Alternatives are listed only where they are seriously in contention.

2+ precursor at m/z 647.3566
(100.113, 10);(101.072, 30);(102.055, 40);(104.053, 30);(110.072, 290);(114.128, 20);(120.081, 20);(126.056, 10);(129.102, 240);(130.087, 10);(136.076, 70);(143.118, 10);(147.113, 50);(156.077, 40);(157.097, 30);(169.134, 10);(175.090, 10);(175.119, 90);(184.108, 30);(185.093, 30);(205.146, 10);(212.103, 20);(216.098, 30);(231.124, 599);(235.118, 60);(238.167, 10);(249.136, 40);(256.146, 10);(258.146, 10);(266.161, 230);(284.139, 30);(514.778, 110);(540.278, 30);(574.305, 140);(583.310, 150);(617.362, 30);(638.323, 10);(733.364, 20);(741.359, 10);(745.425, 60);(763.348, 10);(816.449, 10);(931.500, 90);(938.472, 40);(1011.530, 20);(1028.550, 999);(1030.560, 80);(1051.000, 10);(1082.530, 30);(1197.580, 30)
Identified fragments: y8+ 1028.55 | Imm-H 110.07 | b2+ 266.16 | y9++ 583.31 | y9-H2O++ 574.31 | y8++ 514.78 | y1+ 175.12 | y7+ 931.50 | int HP 235.12 | y6+ 745.43 | Imm-E 102.06 | b2-NH3+ 249.14 | Imm-Q 101.07 | int QS 216.10 | int PW 284.14 | y5+ 617.36 | y8-NH3+ 1011.53 | a2+ 238.17 | int PW-CO 256.15 | int PWQSEL 741.36
Leading candidate: KHPWQSELLR
Confidence: 99%
Other candidates: n/a
Mods: none | Elemental formula: C59H92N18O15 | Mass error: -0.2 ppm | Intensity explained: 62% | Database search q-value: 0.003

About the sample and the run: The specimen is from Mus musculus. Recorded for this sample: material: brain. Protease used: trypsin. Instrument | Q Exactive.